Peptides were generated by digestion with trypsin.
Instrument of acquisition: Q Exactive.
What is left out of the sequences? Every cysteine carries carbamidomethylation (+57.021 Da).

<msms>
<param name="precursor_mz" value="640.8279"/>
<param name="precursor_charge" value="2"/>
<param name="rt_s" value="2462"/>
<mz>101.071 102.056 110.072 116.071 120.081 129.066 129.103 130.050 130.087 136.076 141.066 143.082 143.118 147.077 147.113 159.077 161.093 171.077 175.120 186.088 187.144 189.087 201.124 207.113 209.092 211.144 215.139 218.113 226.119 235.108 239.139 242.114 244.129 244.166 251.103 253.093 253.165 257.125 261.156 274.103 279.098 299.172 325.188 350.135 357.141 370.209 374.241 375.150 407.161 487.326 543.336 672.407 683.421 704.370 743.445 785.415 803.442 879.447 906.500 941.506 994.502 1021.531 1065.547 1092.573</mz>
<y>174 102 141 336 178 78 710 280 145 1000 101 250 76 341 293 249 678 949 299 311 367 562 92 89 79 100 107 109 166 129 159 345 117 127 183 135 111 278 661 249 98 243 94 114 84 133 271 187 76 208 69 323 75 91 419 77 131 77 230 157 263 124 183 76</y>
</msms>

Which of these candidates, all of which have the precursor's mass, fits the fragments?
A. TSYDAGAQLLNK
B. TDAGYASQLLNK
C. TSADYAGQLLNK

Choice C (TSADYAGQLLNK). Count the b and y ions that match: 7 for A, 4 for B and 11 for C.

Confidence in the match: very high, 99%
Peak assignments: imm Q = 101.071, int(AG) = 129.066, y1-H2O = 129.103, y1-NH3 = 130.087, imm Y = 136.076, int(SA-H2O) = 141.066, y1 = 147.113, int(SA) = 159.077, a2 = 161.093, b2-H2O = 171.077, int(GQ) = 186.088, b2 = 189.087, int(YA-CO) = 207.113, int(YA) = 235.108, b3-H2O = 242.114, y2-NH3 = 244.129, int(DY-CO) = 251.103, int(AGQ) = 257.125, y2 = 261.156, int(SAD) = 274.103, int(DY) = 279.098, int(GQL) = 299.172, int(ADY) = 350.135, b4-H2O = 357.141, int(AGQL) = 370.209, y3 = 374.241, b4 = 375.150, y4 = 487.326, y6 = 672.407, y7 = 743.445, y8 = 906.500, y9 = 1021.531, y10 = 1092.573